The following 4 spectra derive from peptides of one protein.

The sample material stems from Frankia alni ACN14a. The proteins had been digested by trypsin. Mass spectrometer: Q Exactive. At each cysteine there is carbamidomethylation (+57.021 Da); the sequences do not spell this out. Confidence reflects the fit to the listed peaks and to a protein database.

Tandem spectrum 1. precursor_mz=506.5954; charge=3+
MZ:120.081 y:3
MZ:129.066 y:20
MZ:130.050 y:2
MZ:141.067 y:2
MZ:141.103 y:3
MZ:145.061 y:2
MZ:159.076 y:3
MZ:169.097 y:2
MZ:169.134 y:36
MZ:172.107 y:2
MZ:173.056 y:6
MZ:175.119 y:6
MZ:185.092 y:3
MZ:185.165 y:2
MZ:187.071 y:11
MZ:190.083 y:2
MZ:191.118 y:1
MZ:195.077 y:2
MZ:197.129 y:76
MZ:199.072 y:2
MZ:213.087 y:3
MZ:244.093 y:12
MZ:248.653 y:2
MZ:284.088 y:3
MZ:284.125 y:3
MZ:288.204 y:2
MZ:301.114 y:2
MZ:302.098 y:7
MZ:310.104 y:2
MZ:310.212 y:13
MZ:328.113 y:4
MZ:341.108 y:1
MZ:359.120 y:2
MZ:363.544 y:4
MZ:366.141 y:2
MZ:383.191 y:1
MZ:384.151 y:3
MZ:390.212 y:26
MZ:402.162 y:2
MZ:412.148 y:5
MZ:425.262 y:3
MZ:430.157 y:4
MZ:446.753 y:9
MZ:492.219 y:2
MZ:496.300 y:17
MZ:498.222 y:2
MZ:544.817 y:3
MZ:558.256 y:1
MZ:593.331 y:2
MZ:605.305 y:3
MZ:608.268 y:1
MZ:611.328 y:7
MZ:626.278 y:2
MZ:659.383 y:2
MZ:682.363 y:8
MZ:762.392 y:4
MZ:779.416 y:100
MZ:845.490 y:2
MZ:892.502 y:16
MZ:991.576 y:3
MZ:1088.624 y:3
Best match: GADGEPVIPADAHIR (very strong, 99%)
Peak assignments:
779.416 y7
197.129 PV internal
169.134 PV-CO internal
390.212 y7²⁺
129.066 b2
496.300 y4
892.502 y8
310.212 PVI internal
244.093 b3
187.071 AD internal
446.753 y8²⁺
682.363 y6
611.328 y5
302.098 DGE internal
173.056 DG internal
175.119 y1
412.148 b5-H2O
430.157 b5
762.392 y7-NH3
544.817 y10²⁺
991.576 y9
159.076 AD-CO internal
284.088 DGE-H2O internal
284.125 GEP internal
1088.624 y10
141.103 PA-CO internal
605.305 PADAHI internal
425.262 y3
169.097 PA internal
402.162 a5
492.219 PADAH internal
626.278 b7
301.114 b4
145.061 DG-CO internal
248.653 y4²⁺
288.204 y2
593.331 PVIPAD internal
383.191 GEPV internal
608.268 b7-H2O

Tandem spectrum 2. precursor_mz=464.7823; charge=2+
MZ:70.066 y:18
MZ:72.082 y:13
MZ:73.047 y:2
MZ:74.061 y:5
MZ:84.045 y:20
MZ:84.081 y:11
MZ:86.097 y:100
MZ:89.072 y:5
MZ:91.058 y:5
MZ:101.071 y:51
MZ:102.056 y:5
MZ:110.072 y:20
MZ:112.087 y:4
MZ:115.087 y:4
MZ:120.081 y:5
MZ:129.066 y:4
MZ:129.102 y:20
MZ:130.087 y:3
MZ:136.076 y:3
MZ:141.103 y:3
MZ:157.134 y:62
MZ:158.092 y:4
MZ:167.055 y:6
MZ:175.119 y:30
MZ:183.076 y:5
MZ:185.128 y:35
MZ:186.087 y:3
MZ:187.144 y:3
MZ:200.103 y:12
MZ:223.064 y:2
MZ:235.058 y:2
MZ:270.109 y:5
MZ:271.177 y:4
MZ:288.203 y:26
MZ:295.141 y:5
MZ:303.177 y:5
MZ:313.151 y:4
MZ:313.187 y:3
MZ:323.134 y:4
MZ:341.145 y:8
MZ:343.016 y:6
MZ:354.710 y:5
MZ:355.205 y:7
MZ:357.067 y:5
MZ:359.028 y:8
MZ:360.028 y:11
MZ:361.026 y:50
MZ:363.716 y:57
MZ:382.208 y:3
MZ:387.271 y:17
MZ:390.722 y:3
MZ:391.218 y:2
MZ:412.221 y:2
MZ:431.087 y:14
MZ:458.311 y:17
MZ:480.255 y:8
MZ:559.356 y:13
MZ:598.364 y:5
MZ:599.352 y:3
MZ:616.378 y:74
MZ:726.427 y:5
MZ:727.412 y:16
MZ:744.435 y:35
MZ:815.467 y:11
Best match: LAQGTAVLR (very strong, 99%)
Peak assignments:
86.097 imm L/I
616.378 y6
157.134 a2
363.716 y7-H2O²⁺
101.071 imm Q
744.435 y7
185.128 b2
175.119 y1
288.203 y2
84.045 imm Q-NH3
458.311 y4
387.271 y3
727.412 y7-NH3
559.356 y5
72.082 imm V
200.103 AQ internal
815.467 y8
726.427 y7-H2O
598.364 y6-H2O
74.061 imm T
271.177 y2-NH3
158.092 y1-NH3
112.087 imm R-NH3
186.087 QG internal
313.187 b3
599.352 y6-NH3

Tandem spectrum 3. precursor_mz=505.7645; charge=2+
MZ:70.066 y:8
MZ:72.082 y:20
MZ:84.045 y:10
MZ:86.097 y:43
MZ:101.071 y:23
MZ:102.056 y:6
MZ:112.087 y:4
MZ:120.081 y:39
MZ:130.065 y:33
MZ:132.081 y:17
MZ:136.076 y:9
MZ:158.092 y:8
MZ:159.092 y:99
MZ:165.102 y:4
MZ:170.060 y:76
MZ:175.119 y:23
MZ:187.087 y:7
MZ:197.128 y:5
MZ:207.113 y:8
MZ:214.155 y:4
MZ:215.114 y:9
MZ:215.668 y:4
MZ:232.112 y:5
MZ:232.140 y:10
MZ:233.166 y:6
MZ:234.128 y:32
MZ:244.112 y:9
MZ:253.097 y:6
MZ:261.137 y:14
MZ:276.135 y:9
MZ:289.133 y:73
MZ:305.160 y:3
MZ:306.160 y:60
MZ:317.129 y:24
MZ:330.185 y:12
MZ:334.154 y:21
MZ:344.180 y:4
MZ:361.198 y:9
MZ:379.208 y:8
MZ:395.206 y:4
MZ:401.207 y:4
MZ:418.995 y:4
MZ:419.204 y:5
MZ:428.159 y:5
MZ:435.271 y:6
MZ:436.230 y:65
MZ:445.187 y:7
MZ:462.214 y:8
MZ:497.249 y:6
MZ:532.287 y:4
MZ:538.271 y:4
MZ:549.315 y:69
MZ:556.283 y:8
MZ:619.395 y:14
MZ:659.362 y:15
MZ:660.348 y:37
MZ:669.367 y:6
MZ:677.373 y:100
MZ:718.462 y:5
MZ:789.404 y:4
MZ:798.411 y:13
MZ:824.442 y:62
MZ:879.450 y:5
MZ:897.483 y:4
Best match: WFQLGFGR (very strong, 99%)
Peak assignments:
677.373 y6
159.092 imm W
549.315 y5
436.230 y4
824.442 y7
306.160 a2
86.097 imm L/I
120.081 imm F
660.348 y6-NH3
175.119 y1
101.071 imm Q
334.154 b2
232.140 y2
84.045 imm Q-NH3
215.114 y2-NH3
276.135 FQ internal
361.198 y3-H2O
379.208 y3
158.092 y1-NH3
462.214 b3
445.187 b3-NH3
497.249 parent-NH3²⁺
419.204 y4-NH3
532.287 y5-NH3
112.087 imm R-NH3
Likely co-fragmented peptide: SRGPASLEVLALFR (3+, m/z 505.96): y3 435.271, b6 556.283, y5 619.395, b7 669.367, y6 718.462, b8 798.411, b9 897.483

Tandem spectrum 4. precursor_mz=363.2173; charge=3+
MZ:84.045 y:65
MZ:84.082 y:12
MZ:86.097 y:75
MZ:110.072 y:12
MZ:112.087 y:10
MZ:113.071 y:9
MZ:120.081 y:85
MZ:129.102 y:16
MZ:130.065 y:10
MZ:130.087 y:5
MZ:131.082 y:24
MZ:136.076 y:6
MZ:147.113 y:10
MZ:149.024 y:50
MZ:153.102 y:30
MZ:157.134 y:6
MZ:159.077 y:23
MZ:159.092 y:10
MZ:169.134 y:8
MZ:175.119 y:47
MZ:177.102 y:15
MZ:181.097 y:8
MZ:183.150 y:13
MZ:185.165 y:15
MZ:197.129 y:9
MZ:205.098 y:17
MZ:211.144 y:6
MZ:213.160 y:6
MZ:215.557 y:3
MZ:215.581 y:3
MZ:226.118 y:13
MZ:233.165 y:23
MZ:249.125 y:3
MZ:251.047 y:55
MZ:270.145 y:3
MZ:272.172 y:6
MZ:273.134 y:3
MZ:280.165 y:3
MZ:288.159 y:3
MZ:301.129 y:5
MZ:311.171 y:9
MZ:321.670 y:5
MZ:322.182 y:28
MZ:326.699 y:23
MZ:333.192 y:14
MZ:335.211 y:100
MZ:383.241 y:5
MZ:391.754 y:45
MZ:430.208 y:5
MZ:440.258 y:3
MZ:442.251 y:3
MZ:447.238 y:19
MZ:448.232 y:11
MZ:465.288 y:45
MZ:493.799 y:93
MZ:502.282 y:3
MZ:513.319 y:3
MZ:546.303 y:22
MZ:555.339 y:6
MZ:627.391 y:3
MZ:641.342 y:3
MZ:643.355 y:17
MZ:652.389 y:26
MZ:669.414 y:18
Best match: TGFLPIQRR (very strong, 99%)
Peak assignments:
335.211 y5²⁺
493.799 y8²⁺
120.081 imm F
86.097 imm L/I
84.045 imm Q-NH3
175.119 y1
465.288 y7²⁺
391.754 y6²⁺
652.389 y5-NH3
131.082 a2
326.699 y5-NH3²⁺
159.077 b2
669.414 y5
205.098 GF internal
177.102 GF-CO internal
183.150 LP-CO internal
112.087 imm R-NH3
211.144 LP internal
555.339 y4-NH3
383.241 y6-NH3²⁺
442.251 y3-NH3

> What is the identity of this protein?
Deferrochelatase (FRAAL1401, Q0RQW3).

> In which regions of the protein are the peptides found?
LAQGTAVLR (188-196), WFQLGFGR (197-204), GADGEPVIPADAHIR (306-320), TGFLPIQRR (365-373).

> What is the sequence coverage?
In residues: 41 of 412, or 10%.